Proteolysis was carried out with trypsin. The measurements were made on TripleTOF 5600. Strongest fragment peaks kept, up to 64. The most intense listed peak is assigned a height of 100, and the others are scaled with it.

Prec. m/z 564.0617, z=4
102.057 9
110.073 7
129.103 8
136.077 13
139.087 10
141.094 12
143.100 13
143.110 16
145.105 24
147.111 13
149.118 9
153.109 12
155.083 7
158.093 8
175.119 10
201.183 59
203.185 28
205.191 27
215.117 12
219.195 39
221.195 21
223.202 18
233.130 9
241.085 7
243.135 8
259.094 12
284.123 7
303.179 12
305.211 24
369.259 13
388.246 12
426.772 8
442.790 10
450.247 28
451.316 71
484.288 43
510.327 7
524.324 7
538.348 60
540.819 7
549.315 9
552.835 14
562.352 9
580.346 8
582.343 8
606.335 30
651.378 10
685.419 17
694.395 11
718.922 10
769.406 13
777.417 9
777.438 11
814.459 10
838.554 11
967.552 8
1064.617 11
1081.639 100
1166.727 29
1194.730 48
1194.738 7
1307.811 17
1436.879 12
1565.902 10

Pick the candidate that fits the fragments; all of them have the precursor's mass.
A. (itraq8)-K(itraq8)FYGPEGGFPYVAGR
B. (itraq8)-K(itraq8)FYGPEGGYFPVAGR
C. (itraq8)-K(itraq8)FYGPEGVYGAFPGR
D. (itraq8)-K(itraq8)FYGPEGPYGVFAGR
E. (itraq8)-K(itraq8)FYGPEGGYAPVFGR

D fits best.

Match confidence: 0.99
Annotated peaks: 606.335 [y6], 450.247 [y4], 305.211 [cleaved tag], 552.835 [b4++], 136.077 [Y immonium], 369.259 [b1++], 769.406 [y7], 215.117 [y2-NH3], 303.179 [y3], 694.395 [b7++], 175.119 [y1], 442.790 [b2++], 549.315 [y5], 102.057 [E immonium], 158.093 [y1-NH3], 524.324 [b3++]